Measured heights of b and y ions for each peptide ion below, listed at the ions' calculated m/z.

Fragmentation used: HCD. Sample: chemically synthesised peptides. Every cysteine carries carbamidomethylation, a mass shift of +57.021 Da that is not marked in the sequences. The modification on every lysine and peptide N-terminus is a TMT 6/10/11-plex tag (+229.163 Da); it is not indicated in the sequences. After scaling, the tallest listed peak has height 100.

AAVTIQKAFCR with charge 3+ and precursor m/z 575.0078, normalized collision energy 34
1252.703 [4] [y8+]
1151.656 [4] [y7+]
1038.572 [10] [y6+]
910.513 [8] [y5+]
813.503 [8] [b6+]
774.952 [59] [b10++]
711.908 [67] [y10++]
694.937 [58] [b9++]
685.445 [21] [b5+]
676.390 [31] [y9++]
626.855 [36] [y8++]
621.403 [93] [b8++]
585.884 [100] [b7++]
576.331 [17] [y7++]
572.361 [75] [b4+]
553.255 [20] [y4+]
519.789 [14] [y6++]
482.218 [12] [y3+]
471.313 [46] [b3+]
455.760 [7] [y5++]
372.244 [43] [b2+]
335.150 [11] [y2+]
301.207 [42] [b1+]
175.119 [69] [y1+]

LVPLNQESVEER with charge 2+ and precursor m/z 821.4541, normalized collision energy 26
1467.789 [7] [b11+]
1338.747 [12] [b10+]
1299.654 [21] [y11+]
1209.704 [4] [b9+]
1200.585 [97] [y10+]
1110.636 [3] [b8+]
1103.533 [2] [y9+]
1023.604 [8] [b7+]
990.449 [5] [y8+]
894.561 [3] [b6+]
876.406 [3] [y7+]
766.502 [4] [b5+]
748.347 [1] [y6+]
652.460 [4] [b4+]
650.331 [5] [y11++]
619.305 [11] [y5+]
600.796 [6] [y10++]
539.375 [1] [b3+]
442.323 [100] [b2+]
433.204 [1] [y3+]
343.254 [43] [b1+]
304.162 [21] [y2+]
175.119 [14] [y1+]

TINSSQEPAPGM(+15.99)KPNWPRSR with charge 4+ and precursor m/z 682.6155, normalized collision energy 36
989.510 [100] [b7+]
934.494 [12] [y14++]
912.480 [12] [y7+]
869.972 [88] [y13++]
860.468 [75] [b6+]
821.446 [12] [y12++]
785.927 [62] [y11++]
732.409 [88] [b5+]
645.377 [62] [b4+]
580.317 [50] [y13+++]
558.345 [62] [b3+]
524.287 [38] [y11+++]
444.302 [38] [b2+]
331.218 [12] [b1+]
175.119 [25] [y1+]